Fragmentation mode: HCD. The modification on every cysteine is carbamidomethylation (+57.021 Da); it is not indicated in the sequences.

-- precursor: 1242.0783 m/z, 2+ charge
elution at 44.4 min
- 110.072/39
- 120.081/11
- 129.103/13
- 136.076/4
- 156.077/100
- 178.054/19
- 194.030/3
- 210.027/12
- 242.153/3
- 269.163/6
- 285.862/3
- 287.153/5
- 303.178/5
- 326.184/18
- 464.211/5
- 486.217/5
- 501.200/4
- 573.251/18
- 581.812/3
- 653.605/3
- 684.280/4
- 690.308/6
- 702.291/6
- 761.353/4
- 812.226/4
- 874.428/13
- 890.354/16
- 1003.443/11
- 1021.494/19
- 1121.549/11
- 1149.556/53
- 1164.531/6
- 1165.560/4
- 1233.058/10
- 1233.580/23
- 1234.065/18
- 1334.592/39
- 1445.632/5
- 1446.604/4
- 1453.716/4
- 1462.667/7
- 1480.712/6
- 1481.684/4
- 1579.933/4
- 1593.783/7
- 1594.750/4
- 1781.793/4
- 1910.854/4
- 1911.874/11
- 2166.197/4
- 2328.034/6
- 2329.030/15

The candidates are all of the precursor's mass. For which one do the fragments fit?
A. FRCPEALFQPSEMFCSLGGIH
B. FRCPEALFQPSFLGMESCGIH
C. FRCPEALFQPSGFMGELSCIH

The answer is B.

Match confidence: almost certain, 99%
Peak assignments: imm. H at 110.07; imm. F at 120.08; y1 at 156.08; y2 at 269.16; b2-NH3 at 287.15; y3 at 326.18; b3 at 464.21; y4 at 486.22; y5 at 573.25; y6-H2O at 684.28; b5 at 690.31; y6 at 702.29; b6 at 761.35; b7 at 874.43; y8 at 890.35; y9 at 1003.44; b8 at 1021.49; b9 at 1149.56; b20++ at 1164.53; p-H2O++ at 1233.06; p-NH3++ at 1233.58; y12 at 1334.59; y13-NH3 at 1445.63; y13 at 1462.67; b12 at 1480.71; b13 at 1593.78; b20 at 2328.03; b20 isotope at 2329.03